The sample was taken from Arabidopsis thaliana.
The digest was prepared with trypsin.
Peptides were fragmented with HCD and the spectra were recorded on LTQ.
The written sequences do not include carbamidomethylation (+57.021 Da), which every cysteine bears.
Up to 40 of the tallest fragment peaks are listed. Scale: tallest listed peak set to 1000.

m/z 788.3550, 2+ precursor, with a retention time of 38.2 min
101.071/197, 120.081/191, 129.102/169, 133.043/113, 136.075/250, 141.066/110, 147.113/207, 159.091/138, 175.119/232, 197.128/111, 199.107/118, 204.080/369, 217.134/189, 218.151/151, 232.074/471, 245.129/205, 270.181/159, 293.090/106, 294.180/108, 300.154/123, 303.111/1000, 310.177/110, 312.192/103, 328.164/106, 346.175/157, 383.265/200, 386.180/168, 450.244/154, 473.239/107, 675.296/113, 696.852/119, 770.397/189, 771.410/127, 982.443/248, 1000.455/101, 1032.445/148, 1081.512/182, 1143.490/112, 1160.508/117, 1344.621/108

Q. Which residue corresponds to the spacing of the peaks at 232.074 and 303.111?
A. The gap equals 71.037 and corresponds to alanine (A), which has a residue mass of 71.037.

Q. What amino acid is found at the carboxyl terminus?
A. Lysine (K).

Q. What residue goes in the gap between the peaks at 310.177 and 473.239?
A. The residue matching the gap of 163.062 is tyrosine (Y), residue mass 163.063.

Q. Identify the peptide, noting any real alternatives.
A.
#1 CAALQDELSDYYK (very strong)

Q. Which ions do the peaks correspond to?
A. imm. Q at 101.07, y1-H2O at 129.10, a1 at 133.04, imm. Y at 136.08, y1 at 147.11, a2 at 204.08, b2 at 232.07, b3 at 303.11, y2 at 310.18, y6-NH3^2 at 386.18, y3 at 473.24, y5 at 675.30, y8 at 1032.45, y9-NH3 at 1143.49, y9 at 1160.51, y11 at 1344.62